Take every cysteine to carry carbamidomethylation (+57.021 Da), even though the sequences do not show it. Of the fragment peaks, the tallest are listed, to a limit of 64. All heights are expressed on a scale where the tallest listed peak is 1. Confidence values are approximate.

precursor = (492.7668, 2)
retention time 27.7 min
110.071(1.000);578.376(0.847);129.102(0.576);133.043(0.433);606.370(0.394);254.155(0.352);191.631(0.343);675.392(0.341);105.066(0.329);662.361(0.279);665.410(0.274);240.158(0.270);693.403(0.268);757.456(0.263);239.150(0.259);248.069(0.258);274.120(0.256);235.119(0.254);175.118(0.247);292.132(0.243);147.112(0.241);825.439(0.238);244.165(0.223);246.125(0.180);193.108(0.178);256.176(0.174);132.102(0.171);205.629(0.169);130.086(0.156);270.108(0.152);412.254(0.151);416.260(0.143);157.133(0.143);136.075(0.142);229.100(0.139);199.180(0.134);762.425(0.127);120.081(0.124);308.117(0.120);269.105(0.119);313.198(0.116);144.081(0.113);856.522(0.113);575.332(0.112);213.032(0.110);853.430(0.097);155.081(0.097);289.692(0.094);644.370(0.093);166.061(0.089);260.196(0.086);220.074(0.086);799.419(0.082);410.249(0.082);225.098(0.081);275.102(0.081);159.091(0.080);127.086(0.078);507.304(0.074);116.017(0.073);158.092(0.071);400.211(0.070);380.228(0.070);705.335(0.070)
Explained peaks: [(132.102, "y1"), (133.043, "imm C(cam)"), (205.629, "b4²⁺"), (239.150, "b2-NH3"), (254.155, "b5²⁺"), (256.176, "b2"), (274.120, "y2-H2O"), (292.132, "y2"), (313.198, "b3"), (410.249, "b4"), (507.304, "b5"), (578.376, "a6"), (606.370, "b6"), (665.410, "a7"), (675.392, "b7-H2O"), (693.403, "b7"), (825.439, "a8"), (853.430, "b8")]
Top candidate: VRGPPVSCI (confidence 0.99)
Error: -3.2 ppm; Matched intensity: 37%; Bonds covered: 7 of 8; Species: Homo sapiens; Termini: one end was not made by the enzyme; Order not fixed by the main ion series: V1-R2

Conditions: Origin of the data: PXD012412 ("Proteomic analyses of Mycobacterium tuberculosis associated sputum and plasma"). The study covers Mycobacterium tuberculosis and Homo sapiens. Conditions of this sample: extract: FASP tryptic digest. Digested with trypsin. Acquisition: HCD on Q Exactive.